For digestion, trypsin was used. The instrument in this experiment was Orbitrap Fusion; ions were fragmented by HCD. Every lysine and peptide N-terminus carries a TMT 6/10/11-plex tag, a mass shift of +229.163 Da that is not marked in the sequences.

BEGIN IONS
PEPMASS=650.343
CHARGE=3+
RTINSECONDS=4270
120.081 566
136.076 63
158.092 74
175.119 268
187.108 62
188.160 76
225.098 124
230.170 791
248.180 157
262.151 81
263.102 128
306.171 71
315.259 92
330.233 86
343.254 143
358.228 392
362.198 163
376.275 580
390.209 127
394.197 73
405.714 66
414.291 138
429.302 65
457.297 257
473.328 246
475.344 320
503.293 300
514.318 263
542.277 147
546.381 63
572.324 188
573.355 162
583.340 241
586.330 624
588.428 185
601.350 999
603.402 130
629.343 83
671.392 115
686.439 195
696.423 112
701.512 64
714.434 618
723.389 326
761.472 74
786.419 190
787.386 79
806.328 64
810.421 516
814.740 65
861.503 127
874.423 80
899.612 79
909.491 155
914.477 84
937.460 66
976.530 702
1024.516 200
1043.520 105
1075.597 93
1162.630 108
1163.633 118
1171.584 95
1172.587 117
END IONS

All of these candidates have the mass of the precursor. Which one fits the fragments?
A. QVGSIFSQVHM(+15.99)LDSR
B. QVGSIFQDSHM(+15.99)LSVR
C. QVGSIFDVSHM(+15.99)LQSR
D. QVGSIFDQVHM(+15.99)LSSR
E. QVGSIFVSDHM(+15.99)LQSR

C (QVGSIFDVSHM(+15.99)LQSR). Totals of matched b and y ions: 8 for A, 7 for B, 16 for C, 9 for D and 13 for E.

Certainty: 99%
Fragment matches: Imm-F = 120.081; y1-NH3 = 158.092; y1 = 175.119; int. VS = 187.108; int. SH = 225.098; cleaved tag = 230.170; y2 = 262.151; int. FD = 263.102; a1 = 330.233; b1 = 358.228; y6-CH4SO 2+ = 362.198; y3 = 390.209; y6 2+ = 394.197; a2 = 429.302; b2 = 457.297; y4 = 503.293; b3 = 514.318; a4 = 573.355; b4-H2O = 583.340; y5-CH4SO = 586.330; b4 = 601.350; a5 = 686.439; b5-H2O = 696.423; b5 = 714.434; y6-CH4SO = 723.389; y6 = 787.386; y7-CH4SO = 810.421; b6 = 861.503; y7 = 874.423; y8-CH4SO = 909.491; b7 = 976.530; y9-CH4SO = 1024.516; b8 = 1075.597; b9 = 1162.630; b9 isotope = 1163.633; y10-CH4SO = 1171.584; y10-CH4SO isotope = 1172.587